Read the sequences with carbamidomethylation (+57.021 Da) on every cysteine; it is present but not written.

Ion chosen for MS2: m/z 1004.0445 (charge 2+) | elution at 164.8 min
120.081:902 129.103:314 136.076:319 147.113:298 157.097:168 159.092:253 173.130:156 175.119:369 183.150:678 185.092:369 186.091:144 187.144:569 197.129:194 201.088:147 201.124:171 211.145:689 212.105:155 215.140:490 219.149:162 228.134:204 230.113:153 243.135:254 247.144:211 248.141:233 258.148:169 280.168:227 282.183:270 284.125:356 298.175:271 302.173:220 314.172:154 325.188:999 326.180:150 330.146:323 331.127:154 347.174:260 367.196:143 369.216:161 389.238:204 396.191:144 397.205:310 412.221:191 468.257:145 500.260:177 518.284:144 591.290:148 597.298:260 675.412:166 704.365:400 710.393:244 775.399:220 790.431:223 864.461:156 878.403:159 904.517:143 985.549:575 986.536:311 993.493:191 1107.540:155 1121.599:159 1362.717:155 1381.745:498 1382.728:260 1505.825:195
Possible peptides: {"TISPLNPADLPLAWEIEK": "99%"}
Modified residues: none | Chemical formula: C93H147N21O28 | Calculated monoisotopic mass: 2006.0724 Da | Precursor error: +1.0 ppm | Bond coverage: 9 of 17 | From protein: [Ribosomal protein bS18]-alanine N-acetyltransferase (rimI, B4EWW2) | Species: Proteus mirabilis
Peak assignments: y1-H2O at 129.10, y1 at 147.11, immonium W at 159.09, a2 at 187.14, b2-H2O at 197.13, b2 at 215.14, y2-H2O at 258.15, int(ISP-H2O) at 280.17, int(PLA) at 282.18, int(PAD) at 284.13, int(ISP) at 298.18, b3 at 302.17, int(PLN) at 325.19, y3 at 389.24, int(SPLN) at 412.22, y4 at 518.28, y5 at 704.37, int(PLAWEI) at 710.39, y6 at 775.40, y8 at 985.55, y12 at 1381.75

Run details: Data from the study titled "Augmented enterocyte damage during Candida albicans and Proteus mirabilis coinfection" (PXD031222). The study's record names Candida albicans and Proteus mirabilis HI4320. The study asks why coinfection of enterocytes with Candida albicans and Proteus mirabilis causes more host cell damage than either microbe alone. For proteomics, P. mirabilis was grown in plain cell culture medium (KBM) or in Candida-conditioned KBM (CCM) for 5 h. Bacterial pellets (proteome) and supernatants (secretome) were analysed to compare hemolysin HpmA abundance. Recorded for this sample: strain: HI4320; medium: KBM cell culture medium; treatment: none (unconditioned medium); time: 5 h. Proteins were proteolysed with trypsin. The experiment used Q Exactive HF as its mass spectrometer.